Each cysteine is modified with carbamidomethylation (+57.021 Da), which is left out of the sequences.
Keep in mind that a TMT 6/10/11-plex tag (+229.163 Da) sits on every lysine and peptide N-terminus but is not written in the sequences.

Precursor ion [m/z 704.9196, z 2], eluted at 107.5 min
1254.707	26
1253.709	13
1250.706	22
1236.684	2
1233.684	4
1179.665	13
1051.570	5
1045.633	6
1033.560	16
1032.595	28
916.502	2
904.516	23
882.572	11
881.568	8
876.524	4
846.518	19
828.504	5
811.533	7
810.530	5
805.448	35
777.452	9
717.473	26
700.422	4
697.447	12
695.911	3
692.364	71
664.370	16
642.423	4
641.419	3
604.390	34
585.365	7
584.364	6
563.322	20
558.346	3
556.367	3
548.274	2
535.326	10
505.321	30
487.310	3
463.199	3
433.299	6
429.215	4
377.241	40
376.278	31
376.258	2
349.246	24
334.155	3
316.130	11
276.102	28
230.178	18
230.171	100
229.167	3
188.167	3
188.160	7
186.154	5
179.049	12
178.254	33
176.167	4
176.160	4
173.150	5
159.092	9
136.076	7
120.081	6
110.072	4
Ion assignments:
120.081: Imm-F
159.092: Imm-W
230.171: intact tag
316.130: internal WE
349.246: a(1)+
376.278: y(1)+
377.241: b(1)+
429.215: internal WEI
487.310: y(2)-H2O+
505.321: y(2)+
535.326: a(2)+
563.322: b(2)+
604.390: y(3)+
664.370: a(3)+
692.364: b(3)+
695.911: p-H2O++
717.473: y(4)+
777.452: a(4)+
805.448: b(4)+
828.504: y(5)-H2O+
846.518: y(5)+
876.524: a(5)+
904.516: b(5)+
1032.595: y(6)+
1033.560: b(6)+
Potential peptides: {"FWEIVEK": 0.99}
Mods: only the fixed ones | Matched intensity: 65% | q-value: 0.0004 | Protein: Acetyl-coenzyme A synthetase (acsA, B8FTY5) | Protein's organism: Desulfitobacterium hafniense | Precursor neutral mass: 1407.825 Da | Order taken from the database: none

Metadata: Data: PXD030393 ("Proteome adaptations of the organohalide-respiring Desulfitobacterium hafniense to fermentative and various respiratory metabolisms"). Sample organism: Desulfitobacterium hafniense DCB-2. Conditions of this sample: strain: DCB-2; material: cells; extract: OFF-Gel peptide fraction; fraction: 02. Protease: trypsin. These are HCD spectra acquired on Orbitrap Fusion Lumos.